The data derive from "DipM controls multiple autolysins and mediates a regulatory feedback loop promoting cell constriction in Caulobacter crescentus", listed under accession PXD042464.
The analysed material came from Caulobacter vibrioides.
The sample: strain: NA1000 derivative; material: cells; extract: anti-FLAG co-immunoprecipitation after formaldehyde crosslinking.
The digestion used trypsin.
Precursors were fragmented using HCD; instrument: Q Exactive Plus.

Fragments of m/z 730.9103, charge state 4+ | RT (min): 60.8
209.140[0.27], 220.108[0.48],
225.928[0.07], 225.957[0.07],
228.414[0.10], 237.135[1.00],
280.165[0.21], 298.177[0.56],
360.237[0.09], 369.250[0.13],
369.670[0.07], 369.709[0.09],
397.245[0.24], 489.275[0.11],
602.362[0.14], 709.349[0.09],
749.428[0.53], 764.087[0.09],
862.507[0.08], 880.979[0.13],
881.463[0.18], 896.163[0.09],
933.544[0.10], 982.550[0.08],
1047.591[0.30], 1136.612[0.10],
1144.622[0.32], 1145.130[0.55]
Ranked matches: {"VHPSLVPLDHPLAQAGGALNALFIEGKR": 0.90}
Formula: C133H214N38O36
Precursor error: +1.3 ppm
Explained intensity: 74%
From protein: Homoserine dehydrogenase (CCNA_01447, A0A0H3C7Y3)
Protein's organism: Caulobacter vibrioides
Observed mass: 2919.612 Da
Fragment matches: 360.24 -> y3 +GKR | 489.28 -> y4 +E | 602.36 -> y5 +I | 749.43 -> y6 +F | 862.51 -> y7 +L | 933.54 -> y8 +A | 1047.59 -> y9 +N | 1144.62 -> y22(2+) | 237.14 -> b2 +VH | 880.98 -> b18(2+) | 209.14 -> a2 | 280.17 -> PSL-H2O internal | 298.18 -> PSL internal | 397.25 -> PSLV internal | 1145.13 -> y22(2+) M+1